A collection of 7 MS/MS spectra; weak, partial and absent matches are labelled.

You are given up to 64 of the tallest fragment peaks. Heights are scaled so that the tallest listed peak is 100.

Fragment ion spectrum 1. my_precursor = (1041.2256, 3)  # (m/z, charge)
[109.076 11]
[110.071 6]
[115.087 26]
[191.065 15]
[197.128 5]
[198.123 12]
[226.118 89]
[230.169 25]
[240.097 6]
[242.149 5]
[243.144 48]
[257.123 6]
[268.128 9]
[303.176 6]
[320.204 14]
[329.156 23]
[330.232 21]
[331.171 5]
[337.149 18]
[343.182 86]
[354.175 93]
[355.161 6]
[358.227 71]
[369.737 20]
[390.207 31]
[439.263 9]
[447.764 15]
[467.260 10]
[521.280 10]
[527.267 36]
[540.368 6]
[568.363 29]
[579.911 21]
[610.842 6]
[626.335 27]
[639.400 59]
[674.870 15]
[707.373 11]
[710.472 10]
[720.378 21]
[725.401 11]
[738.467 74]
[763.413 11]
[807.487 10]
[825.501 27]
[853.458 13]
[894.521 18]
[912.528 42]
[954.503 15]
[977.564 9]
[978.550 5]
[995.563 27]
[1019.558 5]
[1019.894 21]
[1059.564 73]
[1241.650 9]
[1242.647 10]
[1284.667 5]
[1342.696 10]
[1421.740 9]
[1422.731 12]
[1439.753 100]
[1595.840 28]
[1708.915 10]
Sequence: (+229.16)-QPIAVSSM(+15.99)PQQIGVPTSSLTQVVHSAGR picked at isotope +1 (almost certain)
Taxon: Mus musculus
Measured neutral mass: 3120.655 Da (M+1 peak)
Peak identities:
mz,ion
303.176,y3
390.207,y4
527.267,y5
626.335,y6
725.401,y7
853.458,y8
954.503,y9
1241.650,y12
1342.696,y13
1439.753,y14
720.378,y14 2+
1595.840,y16
1708.915,y17
358.227,b1
568.363,b3
639.400,b4
738.467,b5
825.501,b6
912.528,b7
1059.564,b8
1284.667,b10
1421.740,y14-H2O
1422.731,y14-NH3
807.487,b6-H2O
894.521,b7-H2O
995.563,b8-CH4SO
330.232,a1
540.368,a3
710.472,a5
1019.558,parent-CH4SO 3+
197.128,int(VP)
198.123,int(PQ-CO)
226.118,int(PQ)
242.149,int(QI)
257.123,int(QQ)
354.175,int(PQQ)
467.260,int(PQQI)
110.071,imm H
230.169,tag ion
1019.894,parent-CH4SO 3+ 13C
1242.647,y12 13C

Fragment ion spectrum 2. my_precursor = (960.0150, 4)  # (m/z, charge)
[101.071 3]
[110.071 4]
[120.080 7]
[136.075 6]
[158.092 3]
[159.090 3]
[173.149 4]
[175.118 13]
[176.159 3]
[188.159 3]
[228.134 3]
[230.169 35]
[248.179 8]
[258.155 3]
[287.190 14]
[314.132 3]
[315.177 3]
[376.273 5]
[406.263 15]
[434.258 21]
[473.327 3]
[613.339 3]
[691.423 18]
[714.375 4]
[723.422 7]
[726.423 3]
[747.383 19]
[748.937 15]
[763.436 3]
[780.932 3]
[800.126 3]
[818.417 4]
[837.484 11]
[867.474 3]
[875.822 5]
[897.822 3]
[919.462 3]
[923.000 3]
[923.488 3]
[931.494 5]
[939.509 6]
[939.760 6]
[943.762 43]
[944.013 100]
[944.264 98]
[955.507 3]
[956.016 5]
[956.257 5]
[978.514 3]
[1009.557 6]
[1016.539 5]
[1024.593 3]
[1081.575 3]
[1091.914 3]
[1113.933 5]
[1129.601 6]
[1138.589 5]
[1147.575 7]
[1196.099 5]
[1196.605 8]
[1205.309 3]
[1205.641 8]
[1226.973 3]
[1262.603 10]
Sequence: (+229.16)-GFPTDATLDDIK(+229.16)EWLDDK(+229.16)GQILNIQM(+15.99)R picked at isotope +1 (almost certain)
Taxon: Mus musculus
Measured neutral mass: 3836.031 Da (M+1 peak)
Peak identities:
mz,ion
175.118,y1
723.422,y10 2+
780.932,y11 2+
287.190,b1
434.258,b2
747.383,b5
818.417,b6
919.462,b7
1147.575,b9
1262.603,b10
931.494,b13 2+
1138.589,b16 2+
1196.099,b17 2+
978.514,b20 3+
1091.914,b23 3+
1129.601,b24 3+
158.092,y1-NH3
258.155,y2-CH4SO
613.339,y5-CH4SO
726.423,y6-CH4SO
691.423,y10-CH4SO 2+
748.937,y11-CH4SO 2+
406.263,a2
943.762,parent-CH4SO 4+
955.507,parent-NH3 4+
314.132,int(PTD)
101.071,imm Q
120.080,imm F
159.090,imm W
230.169,tag ion
944.013,parent-CH4SO 4+ 13C
944.264,parent-CH4SO 4+ 13C2
1196.605,b17 2+ 13C

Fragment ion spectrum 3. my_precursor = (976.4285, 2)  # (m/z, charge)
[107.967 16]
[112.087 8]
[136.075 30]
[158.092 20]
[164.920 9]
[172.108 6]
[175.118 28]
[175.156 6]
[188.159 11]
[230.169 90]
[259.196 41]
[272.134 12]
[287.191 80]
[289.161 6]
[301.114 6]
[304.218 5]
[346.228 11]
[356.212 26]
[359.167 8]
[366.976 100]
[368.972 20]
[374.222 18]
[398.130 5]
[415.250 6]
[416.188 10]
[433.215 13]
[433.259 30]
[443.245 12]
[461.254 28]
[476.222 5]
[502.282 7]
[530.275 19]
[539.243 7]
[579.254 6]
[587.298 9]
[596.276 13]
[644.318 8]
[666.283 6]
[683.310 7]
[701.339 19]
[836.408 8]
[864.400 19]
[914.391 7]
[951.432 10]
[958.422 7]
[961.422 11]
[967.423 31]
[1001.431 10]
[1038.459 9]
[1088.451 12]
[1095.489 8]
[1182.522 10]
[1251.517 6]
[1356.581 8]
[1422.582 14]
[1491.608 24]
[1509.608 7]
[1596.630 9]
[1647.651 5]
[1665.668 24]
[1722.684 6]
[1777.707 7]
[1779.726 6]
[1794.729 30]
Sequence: (+229.16)-GSSS(-18.01)GGGYSSGSSSYGSGGR (highly likely)
Taxon: Homo sapiens
Measured neutral mass: 1950.842 Da
Peak identities:
mz,ion
175.118,y1
289.161,y3
433.215,y5
596.276,y6
683.310,y7
914.391,y10
1001.431,y11
1088.451,y12
1251.517,y13
1422.582,y16
1491.608,y17
1665.668,y19
287.191,b1
374.222,b2
461.254,b3
530.275,b4
587.298,b5
644.318,b6
701.339,b7
864.400,b8
951.432,b9
1038.459,b10
1095.489,b11
1182.522,b12
1356.581,b14
158.092,y1-NH3
272.134,y3-NH3
359.167,y4-NH3
416.188,y5-NH3
579.254,y6-NH3
666.283,y7-NH3
1647.651,y19-H2O
356.212,b2-H2O
443.245,b3-H2O
259.196,a1
346.228,a2
433.259,a3
502.282,a4
836.408,a8
967.423,parent-H2O 2+
301.114,int(SSS(-18.01)G)
112.087,imm R-NH3
136.075,imm Y
230.169,tag ion

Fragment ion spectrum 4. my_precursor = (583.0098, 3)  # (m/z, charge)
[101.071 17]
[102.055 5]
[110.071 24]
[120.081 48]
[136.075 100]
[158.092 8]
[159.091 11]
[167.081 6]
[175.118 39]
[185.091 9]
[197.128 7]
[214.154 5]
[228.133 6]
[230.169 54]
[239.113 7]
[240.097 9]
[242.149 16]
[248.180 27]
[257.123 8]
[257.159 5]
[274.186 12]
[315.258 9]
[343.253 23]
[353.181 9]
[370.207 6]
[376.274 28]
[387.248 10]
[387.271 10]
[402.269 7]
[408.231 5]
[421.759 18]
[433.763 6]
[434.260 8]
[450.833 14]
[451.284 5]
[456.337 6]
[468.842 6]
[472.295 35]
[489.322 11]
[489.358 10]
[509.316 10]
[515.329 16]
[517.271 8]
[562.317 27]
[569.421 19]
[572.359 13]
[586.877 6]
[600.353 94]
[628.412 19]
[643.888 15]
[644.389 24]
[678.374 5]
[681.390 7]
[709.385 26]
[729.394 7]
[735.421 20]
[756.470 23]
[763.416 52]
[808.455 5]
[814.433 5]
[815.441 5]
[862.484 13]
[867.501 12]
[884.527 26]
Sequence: (+229.16)-LEQYVQQLQIVR picked at isotope +1 (almost certain)
Taxon: Mus musculus
Measured neutral mass: 1746.008 Da (M+1 peak)
Peak identities:
mz,ion
175.118,y1
274.186,y2
387.271,y3
515.329,y4
628.412,y5
756.470,y6
884.527,y7
343.253,b1
472.295,b2
600.353,b3
763.416,b4
862.484,b5
158.092,y1-NH3
257.159,y2-NH3
867.501,y7-NH3
315.258,a1
572.359,a3
735.421,a4
214.154,int(QL-CO)
228.133,int(VQ)
242.149,int(QL)
257.123,int(QQ)
370.207,int(QQL)
101.071,imm Q
102.055,imm E
136.075,imm Y
230.169,tag ion

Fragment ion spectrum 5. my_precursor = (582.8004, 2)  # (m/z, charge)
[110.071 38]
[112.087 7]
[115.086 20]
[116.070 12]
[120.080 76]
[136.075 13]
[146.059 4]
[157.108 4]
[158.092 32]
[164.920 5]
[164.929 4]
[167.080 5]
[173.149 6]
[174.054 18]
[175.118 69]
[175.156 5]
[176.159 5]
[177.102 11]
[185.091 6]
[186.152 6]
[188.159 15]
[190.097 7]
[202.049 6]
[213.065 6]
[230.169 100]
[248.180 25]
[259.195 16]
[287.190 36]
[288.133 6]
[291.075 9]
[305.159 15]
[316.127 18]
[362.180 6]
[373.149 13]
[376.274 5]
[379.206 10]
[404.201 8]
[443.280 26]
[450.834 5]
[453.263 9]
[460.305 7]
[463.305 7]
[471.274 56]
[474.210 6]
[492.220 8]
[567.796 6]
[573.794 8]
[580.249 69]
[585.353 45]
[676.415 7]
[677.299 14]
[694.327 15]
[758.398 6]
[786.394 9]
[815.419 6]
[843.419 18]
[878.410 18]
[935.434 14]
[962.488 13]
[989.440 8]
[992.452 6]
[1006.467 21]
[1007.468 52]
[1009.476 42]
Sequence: (+229.16)-GPSPW(+31.99)GFR (highly likely)
Taxon: Mus musculus
Measured neutral mass: 1163.586 Da
Peak identities:
mz,ion
175.118,y1
379.206,y3
694.327,y5
878.410,y7
287.190,b1
471.274,b3
786.394,b5
843.419,b6
157.108,y1-H2O
158.092,y1-NH3
305.159,y2-NH3
362.180,y3-NH3
580.249,y4-NH3
677.299,y5-NH3
453.263,b3-H2O
259.195,a1
443.280,a3
758.398,a5
815.419,a6
573.794,parent-H2O 2+
167.080,int(PS-H2O)
185.091,int(PS)
288.133,int(PW(+31.99)-CO)
316.127,int(PW(+31.99))
373.149,int(PW(+31.99)G)
112.087,imm R-NH3
120.080,imm F
230.169,tag ion

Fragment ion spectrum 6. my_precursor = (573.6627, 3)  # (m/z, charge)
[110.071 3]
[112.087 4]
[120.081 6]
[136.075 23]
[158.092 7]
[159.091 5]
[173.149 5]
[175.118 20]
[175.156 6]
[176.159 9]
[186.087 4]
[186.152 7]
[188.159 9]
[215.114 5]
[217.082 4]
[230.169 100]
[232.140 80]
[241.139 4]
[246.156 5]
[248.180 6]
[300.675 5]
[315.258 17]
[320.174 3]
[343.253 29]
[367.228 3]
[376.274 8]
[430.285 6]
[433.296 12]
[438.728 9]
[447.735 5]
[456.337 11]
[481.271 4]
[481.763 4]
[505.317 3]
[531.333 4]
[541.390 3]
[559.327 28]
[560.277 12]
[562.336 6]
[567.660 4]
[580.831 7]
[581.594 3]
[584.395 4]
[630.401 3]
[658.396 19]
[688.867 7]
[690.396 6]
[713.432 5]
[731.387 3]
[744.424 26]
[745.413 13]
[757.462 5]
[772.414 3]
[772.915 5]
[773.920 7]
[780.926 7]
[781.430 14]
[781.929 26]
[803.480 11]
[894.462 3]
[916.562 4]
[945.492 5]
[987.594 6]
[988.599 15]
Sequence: (+229.16)-LSEVVGSGK(+229.16)D(+57.02)GR (more likely than not)
Measured neutral mass: 1717.966 Da
Peak identities:
mz,ion
175.118,y1
232.140,y2
481.763,y7 2+
580.831,y9 2+
688.867,y11 2+
343.253,b1
430.285,b2
559.327,b3
658.396,b4
757.462,b5
744.424,b10 2+
158.092,y1-NH3
215.114,y2-NH3
945.492,y7-NH3
315.258,a1
531.333,a3
630.401,a4
567.660,parent-H2O 3+
112.087,imm R-NH3
230.169,tag ion

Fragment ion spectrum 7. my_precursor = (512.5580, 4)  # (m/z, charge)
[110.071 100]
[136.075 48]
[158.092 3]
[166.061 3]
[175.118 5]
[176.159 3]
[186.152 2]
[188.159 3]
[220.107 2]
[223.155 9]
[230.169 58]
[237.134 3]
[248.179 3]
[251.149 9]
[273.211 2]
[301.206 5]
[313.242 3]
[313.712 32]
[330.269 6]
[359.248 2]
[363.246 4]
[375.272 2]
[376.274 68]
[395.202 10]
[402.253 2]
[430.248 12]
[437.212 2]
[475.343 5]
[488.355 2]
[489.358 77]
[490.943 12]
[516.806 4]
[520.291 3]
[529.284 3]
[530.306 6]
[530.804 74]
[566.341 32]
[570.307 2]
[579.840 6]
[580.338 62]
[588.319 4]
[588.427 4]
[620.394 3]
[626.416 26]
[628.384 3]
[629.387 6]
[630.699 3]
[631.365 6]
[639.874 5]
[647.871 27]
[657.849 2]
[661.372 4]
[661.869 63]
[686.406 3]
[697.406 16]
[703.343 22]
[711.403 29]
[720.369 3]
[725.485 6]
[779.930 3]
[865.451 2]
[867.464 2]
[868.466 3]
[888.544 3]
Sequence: (+229.16)-K(+229.16)TNYDIEHVIK(+229.16) (less likely); else (+229.16)-LK(+229.16)SDERPVHIK(+229.16), carrying a potassium ion in place of a proton (+37.956 Da) at an undetermined site (less likely)
The fragments do not clearly separate these candidates.
Measured neutral mass: 2046.203 Da
Peak identities for the first candidate:
mz,ion
376.274,y1
489.358,y2
588.427,y3
725.485,y4
363.246,y4 2+
661.869,b7 2+
779.930,b9 2+
520.291,b9 3+
359.248,y1-NH3
237.134,int(HV)
110.071,imm H
136.075,imm Y
230.169,tag ion

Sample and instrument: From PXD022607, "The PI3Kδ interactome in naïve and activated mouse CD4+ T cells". This sample is of Mus musculus origin. Conditions of this sample: material: CD4+ T cell blasts; extract: streptavidin affinity purification; mixed: p110δ-AviTag vs control pull-down, unstimulated vs TCR-stimulated. The proteins were cleaved with trypsin. Spectra from Q Exactive Plus, fragmentation method HCD.